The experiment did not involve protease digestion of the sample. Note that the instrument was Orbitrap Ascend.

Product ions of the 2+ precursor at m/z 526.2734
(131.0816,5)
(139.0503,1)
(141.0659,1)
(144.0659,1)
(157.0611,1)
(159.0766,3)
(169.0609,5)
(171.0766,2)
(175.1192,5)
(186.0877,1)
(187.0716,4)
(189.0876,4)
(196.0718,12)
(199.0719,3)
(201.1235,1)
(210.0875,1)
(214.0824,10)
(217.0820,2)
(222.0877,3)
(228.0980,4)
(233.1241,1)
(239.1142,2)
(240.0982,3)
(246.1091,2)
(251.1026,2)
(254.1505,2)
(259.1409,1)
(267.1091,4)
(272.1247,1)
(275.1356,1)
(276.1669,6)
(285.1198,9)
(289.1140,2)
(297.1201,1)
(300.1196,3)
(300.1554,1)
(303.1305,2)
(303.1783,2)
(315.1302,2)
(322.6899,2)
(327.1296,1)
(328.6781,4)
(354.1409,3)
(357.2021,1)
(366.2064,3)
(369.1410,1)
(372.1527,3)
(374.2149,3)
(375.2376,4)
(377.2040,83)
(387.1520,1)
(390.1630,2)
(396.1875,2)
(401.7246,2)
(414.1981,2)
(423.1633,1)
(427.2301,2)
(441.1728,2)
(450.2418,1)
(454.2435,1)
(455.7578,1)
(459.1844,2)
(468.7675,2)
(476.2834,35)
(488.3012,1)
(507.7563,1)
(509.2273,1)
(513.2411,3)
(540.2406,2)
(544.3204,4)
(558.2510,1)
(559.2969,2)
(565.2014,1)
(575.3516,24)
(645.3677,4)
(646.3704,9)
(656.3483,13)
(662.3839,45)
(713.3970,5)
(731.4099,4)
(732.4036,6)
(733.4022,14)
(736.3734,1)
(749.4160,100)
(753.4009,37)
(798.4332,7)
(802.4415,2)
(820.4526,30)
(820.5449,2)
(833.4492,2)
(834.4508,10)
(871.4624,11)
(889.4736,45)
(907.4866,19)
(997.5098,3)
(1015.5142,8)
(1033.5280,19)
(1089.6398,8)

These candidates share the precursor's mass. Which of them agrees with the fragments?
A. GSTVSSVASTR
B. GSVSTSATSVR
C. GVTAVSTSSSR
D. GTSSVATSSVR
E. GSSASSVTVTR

E
Matched b and y ions stand at 5 for A, 3 for B, 1 for C, 3 for D and 12 for E.

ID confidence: confident, 99%
Assigned peaks: y7 = 749.4160, y6 = 662.3839, y9-18 = 889.4736, y4 = 476.2834, y8 = 820.4526, y5 = 575.3516, y9 = 907.4866, b3-18 = 214.0824, b4-18 = 285.1198, y2 = 276.1669, int SA-28 = 131.0816, y1 = 175.1192, y3 = 375.2376, y7-18 = 731.4099, int SSA-18 = 228.0980, b5-18 = 372.1527, y7-18^2 = 366.2064, int SA = 159.0766, int SSA = 246.1091, y8-18^2 = 401.7246, b5 = 390.1630, b4 = 303.1305, y8-18 = 802.4415, b6-18 = 459.1844, y6-18^2 = 322.6899, int SA-18 = 141.0659, b7-18 = 558.2510, int VT = 201.1235, y2-17 = 259.1409, y9^2 = 454.2435, a4 = 275.1356
Likely interfering peptide: DTTSTGLAQR [z=2] - b2 = 217.0820, y2 = 303.1783, y3 = 374.2149, y5 = 544.3204, y6 = 645.3677, y7 = 732.4036, y8 = 833.4492